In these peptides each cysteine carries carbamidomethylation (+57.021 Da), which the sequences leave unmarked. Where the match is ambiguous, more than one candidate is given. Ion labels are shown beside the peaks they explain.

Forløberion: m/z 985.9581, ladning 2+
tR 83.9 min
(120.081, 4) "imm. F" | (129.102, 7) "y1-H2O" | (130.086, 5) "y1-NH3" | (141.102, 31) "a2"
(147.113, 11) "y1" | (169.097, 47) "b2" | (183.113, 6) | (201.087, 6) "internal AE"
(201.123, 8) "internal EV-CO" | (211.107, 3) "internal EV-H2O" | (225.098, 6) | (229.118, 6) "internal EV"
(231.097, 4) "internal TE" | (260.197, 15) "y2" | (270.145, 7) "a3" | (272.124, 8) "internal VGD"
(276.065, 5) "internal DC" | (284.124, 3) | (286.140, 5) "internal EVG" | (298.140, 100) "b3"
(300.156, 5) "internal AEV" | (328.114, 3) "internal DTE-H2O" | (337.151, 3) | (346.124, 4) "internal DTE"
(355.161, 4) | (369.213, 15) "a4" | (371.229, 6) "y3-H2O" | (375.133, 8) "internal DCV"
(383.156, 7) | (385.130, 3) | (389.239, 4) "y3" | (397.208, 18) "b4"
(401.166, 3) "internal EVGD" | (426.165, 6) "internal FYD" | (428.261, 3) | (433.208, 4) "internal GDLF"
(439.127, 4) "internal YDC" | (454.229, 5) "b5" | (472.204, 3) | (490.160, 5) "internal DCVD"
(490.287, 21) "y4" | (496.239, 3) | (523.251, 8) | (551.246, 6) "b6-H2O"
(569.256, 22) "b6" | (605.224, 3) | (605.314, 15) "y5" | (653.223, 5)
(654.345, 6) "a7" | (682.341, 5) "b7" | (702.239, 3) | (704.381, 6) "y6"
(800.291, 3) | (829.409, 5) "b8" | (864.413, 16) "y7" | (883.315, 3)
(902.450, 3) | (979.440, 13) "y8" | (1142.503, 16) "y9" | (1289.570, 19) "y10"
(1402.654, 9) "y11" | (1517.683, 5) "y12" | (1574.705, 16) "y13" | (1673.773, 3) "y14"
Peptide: PAEVGDLFYDCVDTEIK 99%
Modified residues: only the fixed ones; Calculated monoisotopic mass: 1969.8979 Da; Precursor error: +1.9 ppm; Matched intensity: 89%

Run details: Source organism: Homo sapiens. Recorded for this sample: clinical group: histologically normal; time: fetal; material: brain; extract: basic reversed-phase peptide fractionation; method: basic reversed-phase fractionation, LTQ Orbitrap Elite; fraction: 13. The experiment used HCD for fragmentation.